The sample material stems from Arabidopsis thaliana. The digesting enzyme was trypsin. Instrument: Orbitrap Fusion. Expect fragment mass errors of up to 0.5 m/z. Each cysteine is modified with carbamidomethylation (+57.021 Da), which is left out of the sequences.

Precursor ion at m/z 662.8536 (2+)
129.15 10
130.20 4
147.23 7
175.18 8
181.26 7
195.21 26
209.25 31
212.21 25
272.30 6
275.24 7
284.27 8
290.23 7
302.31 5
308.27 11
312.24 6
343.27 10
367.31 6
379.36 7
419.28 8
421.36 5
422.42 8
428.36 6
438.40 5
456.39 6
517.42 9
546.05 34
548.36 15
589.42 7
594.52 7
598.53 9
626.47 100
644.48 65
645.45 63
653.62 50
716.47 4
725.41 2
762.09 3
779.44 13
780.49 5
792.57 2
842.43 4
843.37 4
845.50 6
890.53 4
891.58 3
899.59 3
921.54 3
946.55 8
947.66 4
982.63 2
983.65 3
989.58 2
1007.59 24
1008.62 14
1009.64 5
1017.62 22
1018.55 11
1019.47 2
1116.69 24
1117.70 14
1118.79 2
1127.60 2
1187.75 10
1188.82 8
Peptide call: HAVATETVNNLR (prob. 99%)
Chemical formula: C55H93N19O19
Matched intensity: 30%
Neutral mass: 1323.693 Da
Residues the ladder does not order: T7-L11
Matched peaks:
129.15 10 ?
130.20 4 ?
147.23 7 ?
175.18 8 y1
181.26 7 a2
195.21 26 ?
209.25 31 b2
212.21 25 ?
272.30 6 ?
275.24 7 ?
284.27 8 ?
290.23 7 b3-H2O
302.31 5 ?
308.27 11 b3
312.24 6 ?
343.27 10 ?
367.31 6 ?
379.36 7 b4
419.28 8 ?
421.36 5 ?
422.42 8 ?
428.36 6 ?
438.40 5 ?
456.39 6 ?
517.42 9 ?
546.05 34 ?
548.36 15 ?
589.42 7 ?
594.52 7 y11^2
598.53 9 ?
626.47 100 ?
644.48 65 ?
645.45 63 ?
653.62 50 precursor-H2O^2
716.47 4 y6
725.41 2 ?
762.09 3 ?
779.44 13 ?
780.49 5 ?
792.57 2 ?
842.43 4 ?
843.37 4 ?
845.50 6 y7
890.53 4 ?
891.58 3 ?
899.59 3 ?
921.54 3 ?
946.55 8 y8
947.66 4 y8 13C
982.63 2 ?
983.65 3 ?
989.58 2 ?
1007.59 24 ?
1008.62 14 ?
1009.64 5 ?
1017.62 22 y9
1018.55 11 y9 13C
1019.47 2 ?
1116.69 24 y10
1117.70 14 y10 13C
1118.79 2 ?
1127.60 2 ?
1187.75 10 y11
1188.82 8 y11 13C